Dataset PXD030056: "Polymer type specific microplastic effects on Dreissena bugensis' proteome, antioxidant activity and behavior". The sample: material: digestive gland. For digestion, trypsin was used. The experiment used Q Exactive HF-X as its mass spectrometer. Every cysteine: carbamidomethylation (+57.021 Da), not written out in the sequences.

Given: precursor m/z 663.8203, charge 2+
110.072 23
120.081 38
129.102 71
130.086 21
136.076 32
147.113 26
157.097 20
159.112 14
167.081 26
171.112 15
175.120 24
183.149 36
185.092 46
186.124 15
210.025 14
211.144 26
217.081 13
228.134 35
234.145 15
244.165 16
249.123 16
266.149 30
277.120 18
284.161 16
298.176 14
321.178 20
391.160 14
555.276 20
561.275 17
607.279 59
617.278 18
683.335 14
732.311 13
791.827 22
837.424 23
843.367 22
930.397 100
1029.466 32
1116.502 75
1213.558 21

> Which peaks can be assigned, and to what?
147.113: y_1 +K, 234.145: y_2 +S, 321.178: y_3 +S, 555.276: y_5 +SF, 683.335: y_6 +Q, 843.367: y_7 +C, 930.397: y_8 +S, 1029.466: y_9 +V, 1116.502: y_10 +S, 1213.558: y_11 +P, 607.279: y_11 2+, 211.144: b_2 +LP, 298.176: b_3 +S, 129.102: y_1-H2O, 130.086: y_1-NH3, 183.149: a_2, 157.097: int. PS-CO, 167.081: int. PS-H2O, 185.092: int. PS, 266.149: int. PSV-H2O, 284.161: int. PSV, 120.081: imm F

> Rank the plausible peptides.
LPSVSCQSFSSK [99%]

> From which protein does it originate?
Uncharacterized protein (DPMN_018846, A0A9D4S6R4, Dreissena polymorpha), residues 33 to 44; the same sequence is also encoded elsewhere (other genes: 1).

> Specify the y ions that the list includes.
y1, y2, y3, y5, y6, y7, y8, y9, y10 and y11.